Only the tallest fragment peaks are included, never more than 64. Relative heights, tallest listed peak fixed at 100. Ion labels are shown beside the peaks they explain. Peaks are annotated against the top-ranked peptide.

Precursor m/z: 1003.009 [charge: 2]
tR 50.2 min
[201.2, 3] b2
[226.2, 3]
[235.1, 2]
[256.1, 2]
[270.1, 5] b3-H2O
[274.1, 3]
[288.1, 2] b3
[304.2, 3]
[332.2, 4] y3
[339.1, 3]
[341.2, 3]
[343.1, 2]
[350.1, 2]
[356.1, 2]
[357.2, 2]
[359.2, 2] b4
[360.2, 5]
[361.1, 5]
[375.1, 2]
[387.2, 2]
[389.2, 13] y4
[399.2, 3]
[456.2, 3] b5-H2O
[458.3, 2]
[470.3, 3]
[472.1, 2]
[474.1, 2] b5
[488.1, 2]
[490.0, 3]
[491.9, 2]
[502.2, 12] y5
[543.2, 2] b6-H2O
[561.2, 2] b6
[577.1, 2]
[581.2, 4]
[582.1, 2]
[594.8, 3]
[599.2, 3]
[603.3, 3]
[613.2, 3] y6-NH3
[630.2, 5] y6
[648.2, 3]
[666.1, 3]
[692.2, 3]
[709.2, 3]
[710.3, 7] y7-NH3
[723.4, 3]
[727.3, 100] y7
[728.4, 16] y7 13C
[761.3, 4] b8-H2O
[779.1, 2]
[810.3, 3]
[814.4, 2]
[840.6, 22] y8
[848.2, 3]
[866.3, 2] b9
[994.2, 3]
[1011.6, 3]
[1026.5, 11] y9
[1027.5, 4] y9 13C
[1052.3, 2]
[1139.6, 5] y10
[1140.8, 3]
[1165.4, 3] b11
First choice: ISSADSM[Oxidation]ASLWIPQLGGQK 99%
Modifications: oxidation on M7 | Molecular formula: C87H141N23O29S | Calculated monoisotopic mass: 2003.9986 Da | Bond coverage: 13 of 18 | Source protein: Quinol oxidase subunit 2 (qoxA, P34957) | Position in protein: 169-187 | Precursor neutral mass: 2004.003 Da

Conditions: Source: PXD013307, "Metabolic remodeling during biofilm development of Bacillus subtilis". The analysed material came from Bacillus subtilis subsp. subtilis NCIB 3610 = ATCC 6051 = DSM 10. Recorded for this sample: strain: NCIB 3610; material: pellicle biofilm cells; time: 32 h. Enzyme: trypsin. Acquired with HCD fragmentation. Fragment m/z values are accurate only to about 0.5.